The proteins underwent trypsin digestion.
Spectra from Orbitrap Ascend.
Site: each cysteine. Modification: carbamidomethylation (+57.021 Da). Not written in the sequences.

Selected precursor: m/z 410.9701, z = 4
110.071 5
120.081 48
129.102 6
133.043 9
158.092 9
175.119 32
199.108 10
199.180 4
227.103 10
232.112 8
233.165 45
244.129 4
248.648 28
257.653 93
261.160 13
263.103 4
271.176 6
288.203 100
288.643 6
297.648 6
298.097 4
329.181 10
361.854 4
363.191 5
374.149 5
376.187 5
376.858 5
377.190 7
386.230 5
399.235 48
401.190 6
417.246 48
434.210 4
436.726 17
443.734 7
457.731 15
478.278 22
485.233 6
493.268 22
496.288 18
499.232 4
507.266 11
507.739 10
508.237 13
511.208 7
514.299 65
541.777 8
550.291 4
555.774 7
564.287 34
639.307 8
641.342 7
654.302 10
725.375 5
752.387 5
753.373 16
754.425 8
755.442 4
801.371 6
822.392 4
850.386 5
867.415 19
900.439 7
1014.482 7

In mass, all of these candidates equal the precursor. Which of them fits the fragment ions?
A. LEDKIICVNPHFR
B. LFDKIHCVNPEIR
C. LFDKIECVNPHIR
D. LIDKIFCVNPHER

B
Matched b and y fragment ions: 2 for A, 11 for B, 4 for C and 1 for D.

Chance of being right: 0.99
Fragment assignments: imm. H at 110.071 | imm. F at 120.081 | imm. C(cam) at 133.043 | y1-NH3 at 158.092 | y1 at 175.119 | PE-CO internal at 199.108 | PE internal at 227.103 | a2 at 233.165 | b4-NH3²⁺ at 244.129 | y4-H2O²⁺ at 248.648 | y4²⁺ at 257.653 | b2 at 261.160 | FD internal at 263.103 | y2-NH3 at 271.176 | y2 at 288.203 | HC internal at 298.097 | CVN internal at 374.149 | b3 at 376.187 | y3-H2O at 399.235 | y3 at 417.246 | b7²⁺ at 457.731 | y4-H2O at 496.288 | b8²⁺ at 507.266 | HCVN internal at 511.208 | y4 at 514.299 | b9-NH3²⁺ at 555.774 | b9²⁺ at 564.287 | b6 at 754.425